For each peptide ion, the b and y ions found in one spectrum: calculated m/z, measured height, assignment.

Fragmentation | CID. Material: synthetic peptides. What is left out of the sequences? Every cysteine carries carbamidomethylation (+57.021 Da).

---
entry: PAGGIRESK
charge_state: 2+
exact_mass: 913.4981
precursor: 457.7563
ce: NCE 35
mz_values: [147.113, 169.097, 226.119, 234.145, 260.148, 276.666, 283.140, 341.188, 345.201, 363.187, 373.711, 384.704, 396.224, 409.230, 519.289, 552.325, 632.373, 681.368, 689.394, 746.416, 768.400, 817.453]
intensity_values: [600, 1824, 536, 3957, 112, 182, 607, 1372, 619, 506, 2871, 1156, 673, 3520, 1115, 1147, 504, 9999, 1155, 8305, 1683, 3415]
label: ["y1", "b2", "b3", "y2", "y4 2+", "b6 2+", "b4", "b7 2+", "y6 2+", "y3", "y7 2+", "b8 2+", "b5", "y8 2+", "y4", "b6", "y5", "b7", "y6", "y7", "b8", "y8"]

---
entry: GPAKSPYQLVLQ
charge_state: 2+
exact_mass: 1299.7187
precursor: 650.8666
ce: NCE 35
mz_values: [260.160, 269.653, 351.184, 471.756, 472.313, 521.290, 538.298, 538.311, 573.830, 600.372, 622.356, 701.362, 763.435, 829.420, 860.488, 942.504, 947.520, 1041.573, 1075.615, 1146.652, 1154.657]
intensity_values: [52, 8, 12, 1352, 1289, 53, 130, 130, 93, 384, 143, 800, 132, 1610, 996, 2734, 1133, 9999, 270, 110, 4821]
label: ["y2", "b6 2+", "b7 2+", "b9 2+", "y4", "b10 2+", "b6", "y9 2+", "y10 2+", "y5", "y11 2+", "b7", "y6", "b8", "y7", "b9", "y8", "b10", "y9", "y10", "b11"]

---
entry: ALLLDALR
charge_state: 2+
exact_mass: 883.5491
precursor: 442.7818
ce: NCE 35
mz_values: [175.119, 185.128, 288.203, 298.213, 350.721, 359.240, 407.263, 411.297, 474.267, 526.324, 587.351, 597.361, 700.435, 710.445, 813.519]
intensity_values: [253, 3549, 346, 3405, 3139, 716, 279, 2331, 4831, 519, 6542, 305, 9999, 415, 25]
label: ["y1", "b2", "y2", "b3", "y6 2+", "y3", "y7 2+", "b4", "y4", "b5", "y5", "b6", "y6", "b7", "y7"]

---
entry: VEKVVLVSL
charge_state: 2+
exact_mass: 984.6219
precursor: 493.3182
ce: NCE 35
mz_values: [219.134, 229.118, 278.179, 318.202, 334.721, 357.213, 379.263, 384.255, 427.771, 431.286, 456.282, 530.355, 555.350, 629.423, 668.434, 757.518, 767.503, 854.535, 886.561]
intensity_values: [6240, 625, 4, 1080, 37, 295, 44, 416, 2081, 2204, 471, 482, 2942, 438, 1878, 1620, 9999, 1241, 176]
label: ["y2", "b2", "b5 2+", "y3", "b6 2+", "b3", "y7 2+", "b7 2+", "b8 2+", "y4", "b4", "y5", "b5", "y6", "b6", "y7", "b7", "b8", "y8"]

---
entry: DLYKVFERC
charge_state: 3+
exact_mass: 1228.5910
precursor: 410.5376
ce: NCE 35
mz_values: [168.078, 179.048, 229.118, 232.600, 306.134, 310.176, 335.150, 355.668, 383.710, 392.182, 419.716, 448.232, 464.192, 501.247, 520.277, 526.282, 557.789, 611.261, 619.345, 710.329, 766.413]
intensity_values: [2, 59, 1138, 35, 347, 28, 146, 70, 52, 377, 467, 17, 399, 9999, 47, 129, 113, 245, 92, 94, 5]
label: ["y2 2+", "y1", "b2", "y3 2+", "y4 2+", "b5 2+", "y2", "y5 2+", "b6 2+", "b3", "y6 2+", "b7 2+", "y3", "y7 2+", "b4", "b8 2+", "y8 2+", "y4", "b5", "y5", "b6"]